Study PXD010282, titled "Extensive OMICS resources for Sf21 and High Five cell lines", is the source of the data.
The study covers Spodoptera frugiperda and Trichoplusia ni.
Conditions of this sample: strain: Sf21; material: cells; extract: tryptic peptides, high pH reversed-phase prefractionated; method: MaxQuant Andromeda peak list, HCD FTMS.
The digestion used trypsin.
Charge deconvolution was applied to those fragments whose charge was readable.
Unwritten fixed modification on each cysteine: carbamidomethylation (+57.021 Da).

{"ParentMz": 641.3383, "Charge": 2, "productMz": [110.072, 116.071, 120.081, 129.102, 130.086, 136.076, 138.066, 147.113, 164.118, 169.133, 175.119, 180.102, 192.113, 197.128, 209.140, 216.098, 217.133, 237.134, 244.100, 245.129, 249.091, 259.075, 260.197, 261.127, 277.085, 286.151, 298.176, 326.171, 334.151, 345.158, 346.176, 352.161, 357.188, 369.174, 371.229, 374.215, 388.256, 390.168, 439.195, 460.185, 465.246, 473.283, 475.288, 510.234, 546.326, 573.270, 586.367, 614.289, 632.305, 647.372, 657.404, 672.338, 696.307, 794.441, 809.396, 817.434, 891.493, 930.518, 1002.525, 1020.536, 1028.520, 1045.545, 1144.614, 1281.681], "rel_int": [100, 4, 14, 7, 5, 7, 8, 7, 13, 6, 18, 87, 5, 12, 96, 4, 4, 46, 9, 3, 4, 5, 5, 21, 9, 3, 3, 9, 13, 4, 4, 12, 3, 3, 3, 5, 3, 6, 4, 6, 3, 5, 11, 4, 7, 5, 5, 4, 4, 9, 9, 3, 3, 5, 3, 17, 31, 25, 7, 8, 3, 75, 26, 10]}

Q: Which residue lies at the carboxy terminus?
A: Arginine, R.

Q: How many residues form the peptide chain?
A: Number of residues: 11.

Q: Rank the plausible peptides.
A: HVDLCALVAQR (confident, 99%)

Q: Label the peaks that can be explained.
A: 110.072 Imm-H | 175.119 y(1) | 209.140 a(2) | 237.134 b(2) | 286.151 y(2)-NH3 | 334.151 b(3)-H2O | 345.158 internal LCA | 352.161 b(3) | 357.188 y(3)-NH3 | 374.215 y(3) | 460.185 internal DLCA | 465.246 b(4) | 473.283 y(4) | 586.367 y(5) | 657.404 y(6) | 696.307 b(6) | 809.396 b(7) | 817.434 y(7) | 930.518 y(8) | 1028.520 y(9)-NH3 | 1045.545 y(9) | 1144.614 y(10) | 1281.681 precursor